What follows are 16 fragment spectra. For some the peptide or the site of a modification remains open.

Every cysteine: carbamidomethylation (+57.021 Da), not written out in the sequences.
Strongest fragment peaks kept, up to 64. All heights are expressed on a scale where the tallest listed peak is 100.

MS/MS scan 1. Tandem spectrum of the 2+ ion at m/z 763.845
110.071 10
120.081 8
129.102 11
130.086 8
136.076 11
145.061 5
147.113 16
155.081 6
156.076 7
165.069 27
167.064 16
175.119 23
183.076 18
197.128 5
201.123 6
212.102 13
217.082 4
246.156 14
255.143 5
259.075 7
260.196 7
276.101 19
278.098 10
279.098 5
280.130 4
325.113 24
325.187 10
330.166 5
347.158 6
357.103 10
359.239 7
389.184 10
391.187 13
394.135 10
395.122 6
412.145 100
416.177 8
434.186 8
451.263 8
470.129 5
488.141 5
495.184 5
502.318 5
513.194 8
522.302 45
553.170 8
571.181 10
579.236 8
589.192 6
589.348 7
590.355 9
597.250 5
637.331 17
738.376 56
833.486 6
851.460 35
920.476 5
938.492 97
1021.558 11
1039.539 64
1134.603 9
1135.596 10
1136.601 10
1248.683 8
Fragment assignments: 175.12 [y1], 246.16 [y2], 359.24 [y3], 522.30 [y4], 637.33 [y5], 738.38 [y6], 851.46 [y7], 938.49 [y8], 1039.54 [y9], 145.06 [b2], 357.10 [b4], 488.14 [b5], 589.19 [b6], 920.48 [y8-H2O], 470.13 [b5-H2O], 571.18 [b6-H2O], 201.12 [internal SL], 217.08 [internal TD], 279.10 [internal DY], 330.17 [internal LTD], 136.08 [Y immonium]
First choice: SGD(-h2o)DMTSLTDYIAR (40%) or SGDD(-h2o)MTSLTDYIAR (40%) or S(-h2o)GDDMTSLTDYIAR (5%)
Positional isomers that this scan does not fully resolve.

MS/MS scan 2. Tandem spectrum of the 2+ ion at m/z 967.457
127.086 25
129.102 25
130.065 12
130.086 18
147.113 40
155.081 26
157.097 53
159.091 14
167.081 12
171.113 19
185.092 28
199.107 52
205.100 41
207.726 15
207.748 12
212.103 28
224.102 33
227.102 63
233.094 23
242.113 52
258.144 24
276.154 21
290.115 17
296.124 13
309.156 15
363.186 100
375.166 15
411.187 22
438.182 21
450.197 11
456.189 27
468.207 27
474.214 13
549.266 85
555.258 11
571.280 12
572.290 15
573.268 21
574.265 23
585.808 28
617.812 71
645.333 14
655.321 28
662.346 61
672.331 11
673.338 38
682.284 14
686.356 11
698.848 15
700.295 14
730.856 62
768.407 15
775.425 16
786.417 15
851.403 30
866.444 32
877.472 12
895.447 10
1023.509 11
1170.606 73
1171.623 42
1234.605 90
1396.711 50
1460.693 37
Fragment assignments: 147.11 [y1], 276.15 [y2], 363.19 [y3], 549.27 [y4], 662.35 [y5], 775.43 [y6], 1023.51 [y8], 1234.61 [y10], 617.81 [y10++], 1460.69 [y12], 730.86 [y12++], 851.40 [y15++], 233.09 [b2], 290.12 [b3], 700.30 [b7], 129.10 [y1-H2O], 130.09 [y1-NH3], 258.14 [y2-H2O], 1170.61 [y10-CH4SO], 585.81 [y10-CH4SO++], 1396.71 [y12-CH4SO], 456.19 [b5-H2O], 682.28 [b7-H2O], 205.10 [a2], 127.09 [internal GP-CO], 155.08 [internal GP], 157.10 [internal PS-CO], 167.08 [internal PS-H2O], 185.09 [internal PS], 199.11 [internal PE-CO], 212.10 [internal PN], 224.10 [internal GPS-H2O], 227.10 [internal PE], 242.11 [internal GPS], 411.19 [internal PSPE], 573.27 [internal PNM(ox)TI], 686.36 [internal PNM(ox)TIL], 159.09 [W immonium]
First choice: TMGPSPEPNM(ox)TILWSEK (95%)

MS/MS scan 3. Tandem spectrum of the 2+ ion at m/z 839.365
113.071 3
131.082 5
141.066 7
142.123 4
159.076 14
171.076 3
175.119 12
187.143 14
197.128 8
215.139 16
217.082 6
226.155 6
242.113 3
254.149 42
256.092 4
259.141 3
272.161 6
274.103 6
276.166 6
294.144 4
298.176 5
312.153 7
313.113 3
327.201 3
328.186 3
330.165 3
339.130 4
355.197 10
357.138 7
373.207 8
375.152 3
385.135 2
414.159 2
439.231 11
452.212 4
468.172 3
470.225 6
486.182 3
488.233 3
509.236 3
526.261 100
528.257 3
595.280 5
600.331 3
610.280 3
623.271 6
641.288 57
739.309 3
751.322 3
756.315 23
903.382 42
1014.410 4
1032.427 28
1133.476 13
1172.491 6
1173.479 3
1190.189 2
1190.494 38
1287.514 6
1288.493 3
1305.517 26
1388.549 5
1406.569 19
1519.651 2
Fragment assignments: 175.12 [y1], 276.17 [y2], 439.23 [y3], 526.26 [y4], 641.29 [y5], 756.32 [y6], 903.38 [y7], 1032.43 [y8], 1133.48 [y9], 1190.49 [y10], 1305.52 [y11], 1406.57 [y12], 1519.65 [y13], 159.08 [b2], 272.16 [b3], 373.21 [b4], 488.23 [b5], 259.14 [y2-NH3], 509.24 [y4-NH3], 1014.41 [y8-H2O], 1172.49 [y10-H2O], 1287.51 [y11-H2O], 1288.49 [y11-NH3], 1388.55 [y12-H2O], 751.32 [y13-H2O++], 141.07 [b2-H2O], 254.15 [b3-H2O], 355.20 [b4-H2O], 470.23 [b5-H2O], 131.08 [a2], 187.14 [internal TL-CO], 197.13 [internal TL-H2O], 215.14 [internal TL], 217.08 [internal TD], 256.09 [internal TDG-H2O], 274.10 [internal TDG], 312.15 [internal LTD-H2O], 330.17 [internal LTD], 375.15 [internal TDGT]
First choice: GTLTDGTEFDN(deam)SYTR (99%)

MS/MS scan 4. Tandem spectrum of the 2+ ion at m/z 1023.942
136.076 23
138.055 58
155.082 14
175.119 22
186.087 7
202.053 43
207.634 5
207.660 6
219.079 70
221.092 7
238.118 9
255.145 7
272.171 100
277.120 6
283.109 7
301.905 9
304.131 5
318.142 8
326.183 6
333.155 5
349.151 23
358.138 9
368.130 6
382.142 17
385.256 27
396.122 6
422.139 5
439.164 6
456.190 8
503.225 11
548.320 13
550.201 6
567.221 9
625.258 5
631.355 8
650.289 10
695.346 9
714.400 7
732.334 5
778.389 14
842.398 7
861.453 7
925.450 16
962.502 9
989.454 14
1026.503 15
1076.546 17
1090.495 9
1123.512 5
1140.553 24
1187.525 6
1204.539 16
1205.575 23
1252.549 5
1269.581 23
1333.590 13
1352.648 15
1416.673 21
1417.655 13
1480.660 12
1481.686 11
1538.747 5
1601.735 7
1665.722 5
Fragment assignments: 175.12 [y1], 272.17 [y2], 385.26 [y3], 548.32 [y4], 842.40 [y6], 989.45 [y7], 1090.50 [y8], 1204.54 [y9], 1333.59 [y10], 1480.66 [y11], 1665.72 [y13], 219.08 [b2], 382.14 [b3], 439.16 [b4], 567.22 [b5], 255.15 [y2-NH3], 1187.53 [y9-NH3], 155.08 [b2-CH4SO], 318.14 [b3-CH4SO], 503.23 [b5-CH4SO], 550.20 [b5-NH3], 650.29 [b6-CH4SO], 186.09 [internal GQ], 221.09 [internal YG], 277.12 [internal FE], 333.16 [internal GQF], 349.15 [internal YGQ], 368.13 [internal M(ox)YG], 136.08 [Y immonium]
First choice: AM(ox)YGQFENTFMM(diox)YLPR (45%) or AM(ox)YGQFENTFM(diox)MYLPR (45%)
Positional isomers that this scan does not fully resolve.

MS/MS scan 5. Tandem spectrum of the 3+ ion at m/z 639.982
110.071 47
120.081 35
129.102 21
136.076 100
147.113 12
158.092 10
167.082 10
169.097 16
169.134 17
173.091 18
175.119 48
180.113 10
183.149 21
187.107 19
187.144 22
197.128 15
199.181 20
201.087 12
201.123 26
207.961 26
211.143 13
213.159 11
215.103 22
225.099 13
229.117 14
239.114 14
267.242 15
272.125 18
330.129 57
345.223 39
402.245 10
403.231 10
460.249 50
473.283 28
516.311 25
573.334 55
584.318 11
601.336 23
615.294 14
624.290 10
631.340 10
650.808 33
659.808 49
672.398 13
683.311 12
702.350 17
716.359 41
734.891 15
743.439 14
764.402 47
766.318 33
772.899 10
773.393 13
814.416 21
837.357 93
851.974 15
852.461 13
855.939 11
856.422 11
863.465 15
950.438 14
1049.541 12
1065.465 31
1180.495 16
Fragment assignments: 175.12 [y1], 402.25 [y3], 473.28 [y4], 601.34 [y5], 764.40 [y6], 863.47 [y7], 1049.54 [y9], 201.09 [b2], 272.13 [b3], 158.09 [y1-NH3], 584.32 [y5-NH3], 173.09 [a2], 136.08 [Y immonium]
First choice: AEAATGN(deam)GPVDAVYQAINR (90%)

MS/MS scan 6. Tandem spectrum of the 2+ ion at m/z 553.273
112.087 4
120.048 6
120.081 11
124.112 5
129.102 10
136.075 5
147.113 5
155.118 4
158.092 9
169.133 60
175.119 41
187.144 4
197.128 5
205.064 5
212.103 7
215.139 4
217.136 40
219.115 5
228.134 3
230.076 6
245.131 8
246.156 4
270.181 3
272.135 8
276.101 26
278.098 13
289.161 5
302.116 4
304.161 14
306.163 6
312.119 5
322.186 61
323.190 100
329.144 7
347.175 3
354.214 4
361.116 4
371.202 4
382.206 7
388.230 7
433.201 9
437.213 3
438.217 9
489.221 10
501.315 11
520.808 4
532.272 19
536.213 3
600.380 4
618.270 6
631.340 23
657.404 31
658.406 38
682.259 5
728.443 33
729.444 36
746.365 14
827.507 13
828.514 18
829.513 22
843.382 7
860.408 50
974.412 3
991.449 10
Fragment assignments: 175.12 [y1], 304.16 [y2], 433.20 [y3], 532.27 [y4], 631.34 [y5], 746.37 [y6], 860.41 [y7], 991.45 [y8], 245.13 [b2], 158.09 [y1-NH3], 843.38 [y7-NH3], 217.14 [a2], 329.14 [internal NDV], 361.12 [internal MND], 112.09 [R-NH3 immonium]
First choice: LMNDVVEER selected as M+1 (99%)

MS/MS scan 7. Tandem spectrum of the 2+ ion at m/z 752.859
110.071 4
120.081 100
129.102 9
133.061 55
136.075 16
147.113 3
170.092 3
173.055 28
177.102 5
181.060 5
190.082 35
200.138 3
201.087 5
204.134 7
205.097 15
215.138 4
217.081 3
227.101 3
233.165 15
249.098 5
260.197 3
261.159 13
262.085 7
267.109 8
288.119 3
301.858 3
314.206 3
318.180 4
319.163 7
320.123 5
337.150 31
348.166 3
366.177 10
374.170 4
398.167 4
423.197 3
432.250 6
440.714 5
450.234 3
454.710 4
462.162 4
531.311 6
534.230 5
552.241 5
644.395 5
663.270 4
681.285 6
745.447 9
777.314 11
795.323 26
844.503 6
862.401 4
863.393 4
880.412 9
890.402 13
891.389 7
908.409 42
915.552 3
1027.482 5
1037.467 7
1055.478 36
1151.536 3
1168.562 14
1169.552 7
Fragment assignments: 133.06 [y1], 190.08 [y2], 337.15 [y3], 450.23 [y4], 267.11 [b2], 366.18 [b3], 423.20 [b4], 552.24 [b5], 681.29 [b6], 795.32 [b7], 398.17 [b7++], 908.41 [b8], 454.71 [b8++], 1055.48 [b9], 1168.56 [b10], 173.06 [y2-NH3], 320.12 [y3-NH3], 249.10 [b2-H2O], 348.17 [b3-H2O], 534.23 [b5-H2O], 663.27 [b6-H2O], 777.31 [b7-H2O], 890.40 [b8-H2O], 891.39 [b8-NH3], 1037.47 [b9-H2O], 1151.54 [b10-NH3], 880.41 [a8], 1027.48 [a9], 177.10 [internal FG-CO], 205.10 [internal FG], 233.17 [internal IF-CO], 261.16 [internal IF], 318.18 [internal IFG], 110.07 [H immonium], 120.08 [F immonium]
First choice: EHVGEENIFIFGN (99%)

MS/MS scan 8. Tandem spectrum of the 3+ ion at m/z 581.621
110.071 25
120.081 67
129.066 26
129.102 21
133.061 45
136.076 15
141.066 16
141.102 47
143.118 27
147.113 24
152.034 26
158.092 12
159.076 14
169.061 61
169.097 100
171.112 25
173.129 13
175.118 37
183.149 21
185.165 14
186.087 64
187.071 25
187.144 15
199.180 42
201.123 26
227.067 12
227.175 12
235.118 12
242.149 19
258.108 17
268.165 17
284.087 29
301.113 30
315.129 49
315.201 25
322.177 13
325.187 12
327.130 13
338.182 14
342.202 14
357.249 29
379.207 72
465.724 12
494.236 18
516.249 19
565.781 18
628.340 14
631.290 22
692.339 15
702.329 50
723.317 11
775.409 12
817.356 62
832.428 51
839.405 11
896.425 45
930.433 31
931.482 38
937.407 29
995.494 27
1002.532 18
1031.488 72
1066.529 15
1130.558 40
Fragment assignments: 175.12 [y1], 379.21 [y3], 494.24 [y4], 631.29 [y5], 702.33 [y6], 817.36 [y7], 930.43 [y8], 465.72 [y8++], 1031.49 [y9], 516.25 [y9++], 1130.56 [y10], 565.78 [y10++], 186.09 [b2], 301.11 [b3], 169.06 [b2-NH3], 284.09 [b3-NH3], 158.09 [a2], 129.07 [internal AG], 143.12 [internal GI-CO], 159.08 [internal DA-CO], 171.11 [internal GI], 173.13 [internal VT-CO], 187.07 [internal DA], 201.12 [internal VT], 242.15 [internal AGI], 258.11 [internal DAA], 315.13 [internal QDA], 110.07 [H immonium], 120.08 [F immonium]
First choice: GQDAAGIVTIDAHN(deam)GFR (99%)

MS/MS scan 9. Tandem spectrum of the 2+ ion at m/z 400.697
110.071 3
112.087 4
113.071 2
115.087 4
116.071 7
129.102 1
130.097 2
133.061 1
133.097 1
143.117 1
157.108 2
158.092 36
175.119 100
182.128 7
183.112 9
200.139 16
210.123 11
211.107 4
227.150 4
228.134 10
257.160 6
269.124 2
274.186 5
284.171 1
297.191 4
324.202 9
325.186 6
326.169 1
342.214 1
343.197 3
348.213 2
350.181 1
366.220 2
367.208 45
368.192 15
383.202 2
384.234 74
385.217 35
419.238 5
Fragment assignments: none
First choice: unidentified

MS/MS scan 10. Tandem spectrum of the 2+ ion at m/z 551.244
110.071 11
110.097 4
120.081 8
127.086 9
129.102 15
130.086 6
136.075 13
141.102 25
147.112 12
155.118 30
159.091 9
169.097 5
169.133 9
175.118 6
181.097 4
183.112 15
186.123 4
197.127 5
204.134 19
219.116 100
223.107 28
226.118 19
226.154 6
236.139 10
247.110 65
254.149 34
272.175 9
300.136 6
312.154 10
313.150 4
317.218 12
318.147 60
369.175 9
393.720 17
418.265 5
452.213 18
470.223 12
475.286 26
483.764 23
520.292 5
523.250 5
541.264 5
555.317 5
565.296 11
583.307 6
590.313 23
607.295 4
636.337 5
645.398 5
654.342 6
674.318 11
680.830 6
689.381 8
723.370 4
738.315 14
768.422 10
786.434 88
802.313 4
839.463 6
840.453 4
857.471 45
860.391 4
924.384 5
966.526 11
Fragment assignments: 147.11 [y1], 802.31 [y6], 129.10 [y1-H2O], 130.09 [y1-NH3], 738.32 [y6-CH4SO], 272.18 [a2], 159.09 [W immonium]
First choice: IWDM(ox)VM(diox)MK (10%) or IWDMVM(diox)M(ox)K (10%) or IWDM(ox)VMM(diox)K (10%) or other (70%)
Positional isomers that this scan does not fully resolve.

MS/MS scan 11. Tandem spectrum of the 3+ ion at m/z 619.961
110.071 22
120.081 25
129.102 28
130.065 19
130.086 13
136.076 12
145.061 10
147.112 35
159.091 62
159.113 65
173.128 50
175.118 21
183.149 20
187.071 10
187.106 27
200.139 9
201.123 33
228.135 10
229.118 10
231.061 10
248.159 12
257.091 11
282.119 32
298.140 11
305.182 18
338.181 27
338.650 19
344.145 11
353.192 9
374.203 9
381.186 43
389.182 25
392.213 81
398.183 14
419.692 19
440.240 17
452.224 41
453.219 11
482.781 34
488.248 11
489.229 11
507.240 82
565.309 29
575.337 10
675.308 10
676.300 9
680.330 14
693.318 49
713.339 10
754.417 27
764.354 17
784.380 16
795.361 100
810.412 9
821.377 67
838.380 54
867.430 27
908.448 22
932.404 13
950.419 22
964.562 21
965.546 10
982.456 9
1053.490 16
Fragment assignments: 147.11 [y1], 248.16 [y2], 305.18 [y3], 392.21 [y4], 507.24 [y5], 693.32 [y6], 764.35 [y7], 821.38 [y8], 950.42 [y9], 145.06 [b2], 282.12 [b3], 381.19 [b4], 452.22 [b5], 565.31 [b6], 680.33 [b7], 795.36 [b8], 398.18 [b8++], 908.45 [b9], 129.10 [y1-H2O], 130.09 [y1-NH3], 374.20 [y4-H2O], 489.23 [y5-H2O], 675.31 [y6-H2O], 338.65 [y6-NH3++], 932.40 [y9-H2O], 389.18 [b8-H2O++], 353.19 [a4], 187.07 [internal EG], 201.12 [internal ID-CO], 229.12 [internal ID], 231.06 [internal DD], 344.15 [internal IDD], 110.07 [H immonium], 159.09 [W immonium]
First choice: GSHVAIDDIEGAWN(deam)SGTK (99%)

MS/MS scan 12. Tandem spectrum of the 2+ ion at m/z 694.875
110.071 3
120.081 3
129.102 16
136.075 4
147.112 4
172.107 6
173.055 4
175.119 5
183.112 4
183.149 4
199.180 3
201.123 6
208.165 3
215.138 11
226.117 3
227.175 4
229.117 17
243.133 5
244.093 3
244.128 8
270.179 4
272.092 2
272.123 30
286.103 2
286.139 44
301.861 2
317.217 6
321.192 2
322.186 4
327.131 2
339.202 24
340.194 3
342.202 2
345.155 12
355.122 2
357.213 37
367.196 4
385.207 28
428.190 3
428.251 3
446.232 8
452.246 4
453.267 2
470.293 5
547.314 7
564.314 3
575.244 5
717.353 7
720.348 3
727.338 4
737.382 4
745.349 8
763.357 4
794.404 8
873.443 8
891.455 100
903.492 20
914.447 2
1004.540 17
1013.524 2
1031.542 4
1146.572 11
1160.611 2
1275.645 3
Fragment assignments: 147.11 [y1], 317.22 [y3], 737.38 [y6], 794.40 [y7], 891.46 [y8], 446.23 [y8++], 1004.54 [y9], 1275.65 [y12], 229.12 [b2], 286.14 [b3], 385.21 [b4], 129.10 [y1-H2O], 428.25 [y4-H2O], 720.35 [y6-NH3], 873.44 [y8-H2O], 367.20 [b4-H2O], 201.12 [a2], 357.21 [a4], 173.06 [internal DG], 270.18 [internal GVI], 272.12 [internal DGV], 345.16 [internal PGW(kyn)], 575.24 [internal PGW(kyn)TE]
First choice: LDGVIPGW(kyn)TEGLK (90%)

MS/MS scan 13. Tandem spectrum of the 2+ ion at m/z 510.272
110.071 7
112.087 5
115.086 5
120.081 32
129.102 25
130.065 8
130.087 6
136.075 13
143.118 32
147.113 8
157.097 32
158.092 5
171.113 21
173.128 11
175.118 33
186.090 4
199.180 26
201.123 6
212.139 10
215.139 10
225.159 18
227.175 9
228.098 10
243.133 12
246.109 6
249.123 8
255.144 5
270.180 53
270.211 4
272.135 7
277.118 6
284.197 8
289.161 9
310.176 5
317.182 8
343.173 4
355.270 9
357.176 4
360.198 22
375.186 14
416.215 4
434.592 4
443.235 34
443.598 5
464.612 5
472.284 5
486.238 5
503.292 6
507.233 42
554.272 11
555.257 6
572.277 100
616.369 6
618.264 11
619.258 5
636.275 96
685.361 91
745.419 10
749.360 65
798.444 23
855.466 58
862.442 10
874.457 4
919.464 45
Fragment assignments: 175.12 [y1], 289.16 [y2], 360.20 [y3], 507.23 [y4], 636.28 [y5], 749.36 [y6], 375.19 [y6++], 862.44 [y7], 919.46 [y8], 157.10 [b2], 270.18 [b3], 158.09 [y1-NH3], 272.14 [y2-NH3], 343.17 [y3-NH3], 443.24 [y4-CH4SO], 572.28 [y5-CH4SO], 618.26 [y5-H2O], 685.36 [y6-CH4SO], 798.44 [y7-CH4SO], 855.47 [y8-CH4SO], 129.10 [a2], 143.12 [internal GL-CO], 171.11 [internal GL], 199.18 [internal LL-CO], 215.14 [internal LE-CO], 227.18 [internal LL], 243.13 [internal LE], 284.20 [internal GLL], 112.09 [R-NH3 immonium]
First choice: VGLLEM(ox)ANR selected as M+1 (99%)

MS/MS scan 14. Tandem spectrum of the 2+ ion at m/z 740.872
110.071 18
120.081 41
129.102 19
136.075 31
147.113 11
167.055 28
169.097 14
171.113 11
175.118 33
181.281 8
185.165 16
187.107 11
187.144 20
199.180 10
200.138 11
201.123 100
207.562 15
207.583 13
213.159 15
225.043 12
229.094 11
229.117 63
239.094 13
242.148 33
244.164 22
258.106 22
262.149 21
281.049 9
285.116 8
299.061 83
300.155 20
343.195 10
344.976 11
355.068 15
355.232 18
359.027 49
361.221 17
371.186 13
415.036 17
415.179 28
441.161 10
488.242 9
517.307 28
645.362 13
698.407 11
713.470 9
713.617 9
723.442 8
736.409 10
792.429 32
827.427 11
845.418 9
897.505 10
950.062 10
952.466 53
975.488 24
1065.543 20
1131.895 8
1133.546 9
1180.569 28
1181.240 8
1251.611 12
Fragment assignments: 175.12 [y1], 262.15 [y2], 361.22 [y3], 517.31 [y5], 645.36 [y6], 792.43 [y7], 952.47 [y8], 1065.54 [y9], 1180.57 [y10], 1251.61 [y11], 229.12 [b2], 300.16 [b3], 415.18 [b4], 201.12 [a2], 169.10 [internal VS-H2O], 187.11 [internal VS], 343.20 [internal GVVS], 120.08 [F immonium]
First choice: DLADLCFQGVVSR selected as M+1 (99%)

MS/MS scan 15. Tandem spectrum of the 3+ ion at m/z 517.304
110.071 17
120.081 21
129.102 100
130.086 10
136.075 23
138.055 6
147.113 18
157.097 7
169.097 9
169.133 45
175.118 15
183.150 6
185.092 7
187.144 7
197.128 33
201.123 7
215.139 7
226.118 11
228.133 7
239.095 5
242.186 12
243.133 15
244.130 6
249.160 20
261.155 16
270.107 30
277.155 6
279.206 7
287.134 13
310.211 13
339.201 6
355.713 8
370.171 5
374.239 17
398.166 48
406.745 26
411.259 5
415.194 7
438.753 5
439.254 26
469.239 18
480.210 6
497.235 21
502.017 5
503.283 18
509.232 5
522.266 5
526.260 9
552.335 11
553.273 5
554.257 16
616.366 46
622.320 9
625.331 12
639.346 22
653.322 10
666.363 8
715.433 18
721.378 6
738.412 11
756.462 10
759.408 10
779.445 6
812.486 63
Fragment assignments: 147.11 [y1], 261.16 [y2], 374.24 [y3], 503.28 [y4], 616.37 [y5], 715.43 [y6], 812.49 [y7], 406.75 [y7++], 242.19 [b2], 639.35 [b6], 738.41 [b7], 129.10 [y1-H2O], 130.09 [y1-NH3], 244.13 [y2-NH3], 622.32 [b6-NH3], 270.11 [internal PGD], 310.21 [internal PVL], 398.17 [internal PGDQ], 439.25 [internal PVLE], 497.24 [internal PGDQV], 552.34 [internal PVLEL]
First choice: IKPGDQVPVLELNK (99%)

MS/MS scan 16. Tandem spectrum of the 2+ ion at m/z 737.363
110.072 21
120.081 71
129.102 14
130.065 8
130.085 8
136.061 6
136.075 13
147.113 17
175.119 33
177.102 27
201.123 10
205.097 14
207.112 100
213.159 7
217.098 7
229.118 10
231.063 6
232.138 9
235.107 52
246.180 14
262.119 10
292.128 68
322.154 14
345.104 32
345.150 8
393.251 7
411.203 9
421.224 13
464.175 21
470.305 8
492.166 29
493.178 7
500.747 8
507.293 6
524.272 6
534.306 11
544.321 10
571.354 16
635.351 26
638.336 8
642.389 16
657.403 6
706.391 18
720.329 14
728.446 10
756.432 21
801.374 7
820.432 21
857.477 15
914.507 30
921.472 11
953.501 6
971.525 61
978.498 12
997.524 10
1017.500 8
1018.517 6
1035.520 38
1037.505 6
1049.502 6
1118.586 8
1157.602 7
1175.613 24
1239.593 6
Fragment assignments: 175.12 [y1], 322.15 [y2], 421.22 [y3], 534.31 [y4], 635.35 [y5], 706.39 [y6], 820.43 [y7], 921.47 [y8], 978.50 [y9], 1035.52 [y10], 1239.59 [y12], 235.11 [b2], 292.13 [b3], 470.31 [y4-CH4SO], 571.35 [y5-CH4SO], 642.39 [y6-CH4SO], 756.43 [y7-CH4SO], 857.48 [y8-CH4SO], 914.51 [y9-CH4SO], 971.53 [y10-CH4SO], 1017.50 [y10-H2O], 1118.59 [y11-CH4SO], 1175.61 [y12-CH4SO], 217.10 [b2-H2O], 207.11 [a2], 177.10 [internal FG-CO], 205.10 [internal FG], 213.16 [internal LV], 262.12 [internal GFG], 120.08 [F immonium]
First choice: SFGFGGTNATLVM(ox)R (99%)

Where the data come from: Proteins were subjected to digestion with trypsin. MS/MS on Q Exactive, fragmentation by HCD.